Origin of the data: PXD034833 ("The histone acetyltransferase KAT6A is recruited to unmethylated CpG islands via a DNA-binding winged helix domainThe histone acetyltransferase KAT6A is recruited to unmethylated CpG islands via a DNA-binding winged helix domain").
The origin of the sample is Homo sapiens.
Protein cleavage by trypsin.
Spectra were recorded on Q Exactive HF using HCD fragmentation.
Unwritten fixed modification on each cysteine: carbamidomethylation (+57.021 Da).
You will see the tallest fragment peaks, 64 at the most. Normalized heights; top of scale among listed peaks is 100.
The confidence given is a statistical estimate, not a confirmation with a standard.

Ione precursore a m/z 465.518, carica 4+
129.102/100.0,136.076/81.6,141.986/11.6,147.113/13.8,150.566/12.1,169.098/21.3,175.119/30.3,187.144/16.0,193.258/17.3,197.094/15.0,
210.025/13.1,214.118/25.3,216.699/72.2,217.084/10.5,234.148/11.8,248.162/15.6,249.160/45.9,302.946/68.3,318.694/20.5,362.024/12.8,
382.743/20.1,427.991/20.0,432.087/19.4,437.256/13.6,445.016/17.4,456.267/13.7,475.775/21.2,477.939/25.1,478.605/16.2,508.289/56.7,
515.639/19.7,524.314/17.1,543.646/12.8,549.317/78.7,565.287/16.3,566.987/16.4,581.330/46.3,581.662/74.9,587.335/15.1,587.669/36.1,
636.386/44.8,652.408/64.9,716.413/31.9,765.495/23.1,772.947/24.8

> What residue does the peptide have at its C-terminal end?
Residue: arginine (R).

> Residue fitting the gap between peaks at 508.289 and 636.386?
The gap comes to 128.097. The residue that fits is lysine (K), residue mass 128.095.

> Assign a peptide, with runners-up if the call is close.
VNTLIRPDGEKKAYVR (confident, 99%)

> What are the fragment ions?
136.076 [imm. Y], 549.317 [y14^3+], 508.289 [y4], 636.386 [y5], 716.413 [y12^2+], 175.119 [y1], 214.118 [b2], 477.939 [y12^3+], 772.947 [y13^2+], 475.775 [y8^2+], 318.694 [y5^2+], 382.743 [y6^2+], 515.639 [y13^3+], 524.314 [b5-NH3], 587.335 [y15^3+], 197.094 [b2-NH3], 437.256 [y3]